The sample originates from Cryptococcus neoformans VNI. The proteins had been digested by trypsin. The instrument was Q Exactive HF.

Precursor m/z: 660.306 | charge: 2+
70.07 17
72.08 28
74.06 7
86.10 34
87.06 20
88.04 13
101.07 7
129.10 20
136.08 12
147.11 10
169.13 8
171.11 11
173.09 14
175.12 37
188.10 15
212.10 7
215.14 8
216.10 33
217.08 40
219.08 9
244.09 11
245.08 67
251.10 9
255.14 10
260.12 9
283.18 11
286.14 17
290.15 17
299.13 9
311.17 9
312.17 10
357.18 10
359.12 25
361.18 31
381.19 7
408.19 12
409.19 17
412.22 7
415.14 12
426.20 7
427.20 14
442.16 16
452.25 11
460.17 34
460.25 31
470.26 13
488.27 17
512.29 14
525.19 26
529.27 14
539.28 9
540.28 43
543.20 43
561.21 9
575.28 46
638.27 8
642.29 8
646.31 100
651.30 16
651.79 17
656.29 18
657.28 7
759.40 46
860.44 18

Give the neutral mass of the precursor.
Neutral mass: 1318.597 Da; formula: (m/z − 1.00728) × 2.

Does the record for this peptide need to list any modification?
None to report.

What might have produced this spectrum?
DENTTLADVADR
Reliability: 99%
Alternatives: none found

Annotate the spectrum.
* 72.08 = V immonium
* 74.06 = T immonium
* 86.10 = L/I immonium
* 87.06 = N immonium
* 88.04 = a_1
* 171.11 = VA internal
* 175.12 = y_1
* 188.10 = NT-CO internal
* 215.14 = TL internal
* 216.10 = NT internal
* 217.08 = a_2
* 244.09 = EN internal
* 245.08 = b_2
* 286.14 = ADV internal
* 290.15 = y_2
* 357.18 = ADVA internal
* 359.12 = b_3
* 361.18 = y_3
* 442.16 = b_4-H2O
* 460.17 = b_4
* 460.25 = y_4
* 529.27 = y_10-H2O^2+
* 543.20 = b_5-H2O
* 561.21 = b_5
* 575.28 = y_5
* 646.31 = y_6
* 651.30 = prec-H2O^2+
* 651.79 = prec-NH3^2+
* 656.29 = b_6-H2O
* 759.40 = y_7
* 860.44 = y_8

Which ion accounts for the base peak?
Ion y_6 is the peak at m/z 646.31: the last 6 residues (ADVADR), charge 1+.

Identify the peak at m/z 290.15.
The m/z 290.15 peak is y_2, meaning the last 2 residues (DR), charge 1+.